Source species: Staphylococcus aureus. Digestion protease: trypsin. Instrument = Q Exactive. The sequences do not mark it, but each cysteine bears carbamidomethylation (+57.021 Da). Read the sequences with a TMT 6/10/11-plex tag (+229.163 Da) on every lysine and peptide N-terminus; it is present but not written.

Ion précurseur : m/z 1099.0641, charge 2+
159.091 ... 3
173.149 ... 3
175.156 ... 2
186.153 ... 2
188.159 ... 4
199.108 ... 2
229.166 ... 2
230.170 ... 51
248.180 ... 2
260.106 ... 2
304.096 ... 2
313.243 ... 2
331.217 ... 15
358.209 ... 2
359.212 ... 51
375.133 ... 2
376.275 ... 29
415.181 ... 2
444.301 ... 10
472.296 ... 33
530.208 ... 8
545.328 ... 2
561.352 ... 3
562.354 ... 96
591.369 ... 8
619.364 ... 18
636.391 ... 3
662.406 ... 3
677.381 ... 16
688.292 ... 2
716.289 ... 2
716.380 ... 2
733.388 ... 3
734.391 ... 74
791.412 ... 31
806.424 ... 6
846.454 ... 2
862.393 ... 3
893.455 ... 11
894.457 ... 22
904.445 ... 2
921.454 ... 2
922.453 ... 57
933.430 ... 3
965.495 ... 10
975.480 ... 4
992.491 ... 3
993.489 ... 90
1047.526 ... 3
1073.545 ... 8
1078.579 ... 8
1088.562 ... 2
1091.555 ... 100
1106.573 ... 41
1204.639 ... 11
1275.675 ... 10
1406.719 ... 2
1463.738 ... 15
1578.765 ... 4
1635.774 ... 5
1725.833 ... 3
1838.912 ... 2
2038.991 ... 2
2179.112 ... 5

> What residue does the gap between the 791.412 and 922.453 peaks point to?
Subtraction gives 131.041, which matches the residue mass of methionine (M) (131.040).

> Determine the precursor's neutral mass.
It is 2196.114 Da, since (m/z − 1.00728) × 2 gives that value.

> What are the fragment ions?
y1 = 376.28 | y2 = 562.35 | y3 = 677.38 | y4 = 806.42 | y5 = 893.46 | y7 = 1091.56 | y8 = 1204.64 | y9 = 1275.68 | y10 = 1406.72 | y11 = 1463.74 | y12 = 1578.77 | y13 = 1725.83 | y14 = 1838.91 | b1 = 359.21 | b2 = 472.30 | b3 = 619.36 | b4 = 734.39 | b5 = 791.41 | b6 = 922.45 | b7 = 993.49 | b8 = 1106.57 | b13 = 1635.77 | y2-NH3 = 545.33 | y7-H2O = 1073.55 | b4-H2O = 716.38 | b6-H2O = 904.45 | b7-H2O = 975.48 | b8-H2O = 1088.56 | a1 = 331.22 | a2 = 444.30 | a3 = 591.37 | a6 = 894.46 | a7 = 965.50 | a8 = 1078.58 | PT internal = 199.11 | GMA internal = 260.11 | DGM internal = 304.10 | DGMA internal = 375.13 | PTSE internal = 415.18 | PTSED internal = 530.21 | PTSEDW internal = 716.29 | imm(W) = 159.09 | cleaved tag = 230.17

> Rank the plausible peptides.
1) ELFDGMAIPTSEDWK (prob. 99%)

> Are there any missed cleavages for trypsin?
Missed cleavages: none.

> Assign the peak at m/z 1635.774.
The ion observed at m/z 1635.774 is b13. It represents the first 13 residues (ELFDGMAIPTSED), charge 1+.